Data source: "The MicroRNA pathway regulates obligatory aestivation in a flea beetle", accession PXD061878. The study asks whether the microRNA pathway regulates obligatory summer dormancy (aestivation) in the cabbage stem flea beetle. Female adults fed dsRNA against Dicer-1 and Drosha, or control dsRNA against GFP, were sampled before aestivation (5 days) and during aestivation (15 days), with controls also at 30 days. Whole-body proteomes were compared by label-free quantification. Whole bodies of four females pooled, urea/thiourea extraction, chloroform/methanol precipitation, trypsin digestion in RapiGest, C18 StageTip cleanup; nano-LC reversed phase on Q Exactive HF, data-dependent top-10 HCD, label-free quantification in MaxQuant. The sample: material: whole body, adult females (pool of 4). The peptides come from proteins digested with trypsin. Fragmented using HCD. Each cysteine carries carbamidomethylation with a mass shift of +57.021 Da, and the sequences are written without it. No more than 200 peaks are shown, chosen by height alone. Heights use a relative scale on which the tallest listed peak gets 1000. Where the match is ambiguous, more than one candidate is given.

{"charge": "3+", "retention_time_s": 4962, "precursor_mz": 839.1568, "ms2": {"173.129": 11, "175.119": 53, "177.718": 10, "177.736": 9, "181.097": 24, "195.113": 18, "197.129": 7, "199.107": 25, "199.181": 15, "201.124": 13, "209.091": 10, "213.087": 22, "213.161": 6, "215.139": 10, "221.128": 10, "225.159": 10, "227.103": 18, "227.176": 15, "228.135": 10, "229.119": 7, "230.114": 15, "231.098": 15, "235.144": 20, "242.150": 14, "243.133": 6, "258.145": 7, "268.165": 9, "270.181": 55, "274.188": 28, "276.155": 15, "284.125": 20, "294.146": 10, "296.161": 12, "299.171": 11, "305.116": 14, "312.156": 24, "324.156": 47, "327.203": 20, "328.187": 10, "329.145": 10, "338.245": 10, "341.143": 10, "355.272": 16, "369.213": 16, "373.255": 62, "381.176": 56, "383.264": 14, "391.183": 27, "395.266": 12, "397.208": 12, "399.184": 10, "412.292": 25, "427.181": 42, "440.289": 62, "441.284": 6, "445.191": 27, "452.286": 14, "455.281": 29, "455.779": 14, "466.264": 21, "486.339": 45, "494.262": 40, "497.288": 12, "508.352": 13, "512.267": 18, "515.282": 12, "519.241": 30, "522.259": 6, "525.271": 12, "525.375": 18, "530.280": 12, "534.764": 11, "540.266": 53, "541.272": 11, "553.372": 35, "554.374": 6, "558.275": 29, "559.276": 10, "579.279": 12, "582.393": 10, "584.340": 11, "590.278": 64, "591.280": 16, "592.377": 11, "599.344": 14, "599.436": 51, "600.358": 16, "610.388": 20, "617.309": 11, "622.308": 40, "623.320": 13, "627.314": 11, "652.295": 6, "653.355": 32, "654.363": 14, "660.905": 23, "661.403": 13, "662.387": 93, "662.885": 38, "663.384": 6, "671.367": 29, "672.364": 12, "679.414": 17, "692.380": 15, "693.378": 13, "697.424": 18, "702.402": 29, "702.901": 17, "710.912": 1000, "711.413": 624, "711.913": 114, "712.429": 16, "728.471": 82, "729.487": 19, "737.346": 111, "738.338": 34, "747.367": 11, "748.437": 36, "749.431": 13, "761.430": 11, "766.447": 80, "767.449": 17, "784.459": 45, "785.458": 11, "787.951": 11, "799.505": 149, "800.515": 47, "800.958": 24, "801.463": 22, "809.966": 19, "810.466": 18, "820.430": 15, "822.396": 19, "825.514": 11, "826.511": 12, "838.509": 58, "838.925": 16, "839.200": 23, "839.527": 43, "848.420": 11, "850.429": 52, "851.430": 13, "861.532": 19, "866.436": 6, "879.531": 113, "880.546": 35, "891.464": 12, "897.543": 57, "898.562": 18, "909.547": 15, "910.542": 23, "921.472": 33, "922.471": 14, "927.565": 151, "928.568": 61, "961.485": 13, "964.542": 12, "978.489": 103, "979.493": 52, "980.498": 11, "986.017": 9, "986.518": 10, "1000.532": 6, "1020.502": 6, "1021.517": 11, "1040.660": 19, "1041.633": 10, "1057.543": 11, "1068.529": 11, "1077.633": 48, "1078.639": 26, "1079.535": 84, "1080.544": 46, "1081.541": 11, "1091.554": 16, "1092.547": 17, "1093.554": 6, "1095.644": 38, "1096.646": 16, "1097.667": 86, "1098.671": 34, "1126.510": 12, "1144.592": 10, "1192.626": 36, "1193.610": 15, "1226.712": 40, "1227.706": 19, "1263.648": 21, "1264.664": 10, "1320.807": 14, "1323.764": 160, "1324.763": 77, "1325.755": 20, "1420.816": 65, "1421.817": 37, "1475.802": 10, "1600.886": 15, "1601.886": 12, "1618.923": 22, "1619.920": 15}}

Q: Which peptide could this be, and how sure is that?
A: IGVLGLGSSIPTPPEGIQAELIVVR [0.99]

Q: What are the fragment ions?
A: 173.129 -> SI-CO internal; 175.119 -> y1; 181.097 -> PT-H2O internal; 195.113 -> PP internal; 199.107 -> PT internal; 199.181 -> LI-CO internal; 201.124 -> SI internal; 209.091 -> PE-H2O internal; 213.161 -> VL internal; 215.139 -> EL-CO internal; 227.103 -> PE internal; 227.176 -> LI internal; 228.135 -> GLG internal; 242.150 -> IQ internal; 243.133 -> EL internal; 258.145 -> LGS internal; 270.181 -> b3; 274.188 -> y2; 284.125 -> PEG internal; 296.161 -> PTP internal; 299.171 -> GIQ internal; 324.156 -> PPE internal; 327.203 -> GVLG internal; 329.145 -> QAE internal; 355.272 -> a4; 373.255 -> y3; 381.176 -> PPEG internal; 383.264 -> b4; 397.208 -> PEGI internal; 412.292 -> a5; 440.289 -> b5; 455.281 -> y8-H2O++; 455.779 -> y8-H2O++ 13C; 486.339 -> y4; 494.262 -> PPEGI internal; 522.259 -> PTPPE internal; 525.271 -> PEGIQ internal; 525.375 -> a6; 553.372 -> b6; 554.374 -> b6 13C; 579.279 -> PTPPEG internal; 582.393 -> y5-NH3; 592.377 -> b7-H2O; 610.388 -> b7; 662.387 -> y12++; 662.885 -> y12++ 13C; 663.384 -> y12++ 13C2; 679.414 -> b8-H2O; 697.424 -> b8; 702.402 -> y13-NH3++; 702.901 -> y13-NH3++ 13C; 710.912 -> y13++; 711.413 -> y13++ 13C; 711.913 -> y13++ 13C2; 728.471 -> y6; 749.431 -> y22+++; 761.430 -> y14++; 766.447 -> b9-H2O; 767.449 -> b9-H2O 13C; 784.459 -> b9; 785.458 -> b9 13C; 799.505 -> y7; 800.515 -> y7 13C; 800.958 -> y15-H2O++; 801.463 -> y24+++; 809.966 -> y15++; 810.466 -> y15++ 13C; 879.531 -> b10-H2O; 897.543 -> b10; 909.547 -> y8-H2O; 910.542 -> y8-NH3; 927.565 -> y8; 928.568 -> y8 13C; 1040.660 -> y9; 1077.633 -> b12-H2O; 1078.639 -> b12-H2O 13C; 1095.644 -> b12; 1096.646 -> b12 13C; 1097.667 -> y10; 1098.671 -> y10 13C; 1226.712 -> y11; 1227.706 -> y11 13C; 1323.764 -> y12; 1324.763 -> y12 13C; 1420.816 -> y13; 1421.817 -> y13 13C; 1475.802 -> b16; 1618.923 -> y15; 1619.920 -> y15 13C
Probably co-isolated: ETVDLIGTSTSFALTGAIFAQDEK, charge 3, m/z 838.76; its peaks: 231.098 -> b2; 276.155 -> y2; 391.183 -> y3; 445.191 -> b4; 519.241 -> y4; 558.275 -> b5; 590.278 -> y5; 671.367 -> b6; 737.346 -> y6; 850.429 -> y7; 921.472 -> y8; 978.489 -> y9; 1079.535 -> y10; 1192.626 -> y11